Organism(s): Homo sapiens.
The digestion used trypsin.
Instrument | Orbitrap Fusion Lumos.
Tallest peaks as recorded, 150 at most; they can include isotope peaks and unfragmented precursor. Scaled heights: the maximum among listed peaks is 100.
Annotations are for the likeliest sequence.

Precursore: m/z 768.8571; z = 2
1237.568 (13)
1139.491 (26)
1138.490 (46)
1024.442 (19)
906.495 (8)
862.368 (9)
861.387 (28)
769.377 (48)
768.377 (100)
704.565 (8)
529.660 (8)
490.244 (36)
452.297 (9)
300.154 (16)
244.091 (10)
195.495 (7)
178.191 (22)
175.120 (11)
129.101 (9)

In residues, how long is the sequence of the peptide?
13 residues in total.

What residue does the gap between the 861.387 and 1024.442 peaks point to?
The two peaks differ by 163.055; this matches tyrosine (Y), residue mass 163.063.

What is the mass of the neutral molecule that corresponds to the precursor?
1535.700 Da; that is (m/z − 1.00728) times 2.

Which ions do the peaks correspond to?
- 175.120: y1 +R
- 490.244: y4 +PMS
- 861.387: y7 +NQE
- 1024.442: y8 +Y
- 1138.490: y9 +N
- 1237.568: y10 +V
- 300.154: b3 +ADI
- 1139.491: y9 M+1

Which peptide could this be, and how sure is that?
ADIVNYNQEPMSR 0.99

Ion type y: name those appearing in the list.
y1, y4, y7, y8, y9 and y10.

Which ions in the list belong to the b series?
b3.

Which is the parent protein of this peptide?
Ras-related protein Rab-28 (RAB28, P51157), residues 196 to 208.